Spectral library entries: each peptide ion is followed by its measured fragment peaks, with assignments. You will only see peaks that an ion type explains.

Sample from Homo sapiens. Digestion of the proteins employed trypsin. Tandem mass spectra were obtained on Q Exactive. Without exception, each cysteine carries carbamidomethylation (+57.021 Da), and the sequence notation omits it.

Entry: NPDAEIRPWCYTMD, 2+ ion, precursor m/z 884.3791
104.053[77] imm. M
133.043[7] imm. C(cam)
136.076[95] imm. Y
159.092[9] imm. W
184.109[25] a2
195.077[47] b2-NH3
205.101[55] int. TM-CO
212.103[100] b2
213.087[22] int. PD
233.095[57] int. TM
265.086[72] y2
265.117[11] int. YT
284.139[7] int. PW
309.119[26] b3-H2O
310.104[31] b3-NH3
324.102[10] int. CY
327.129[10] b3
366.134[12] y3
381.139[22] b4-NH3
398.167[23] b4
407.139[11] int. CYT-H2O
425.150[10] int. CYT
444.172[9] int. PWC
510.186[25] b5-NH3
527.209[21] b5
611.767[9] b10-NH3(2+)
620.279[31] b10(2+)
743.337[7] b12-H2O(2+)
743.834[8] b12-NH3(2+)
779.367[8] b7-NH3
796.394[53] b7
1062.503[7] b9-NH3
1079.523[8] b9
1128.456[27] y8
1239.560[8] b10
1241.546[13] y9
1370.583[11] y10
1441.628[21] y11
1556.650[8] y12
ID confidence: firm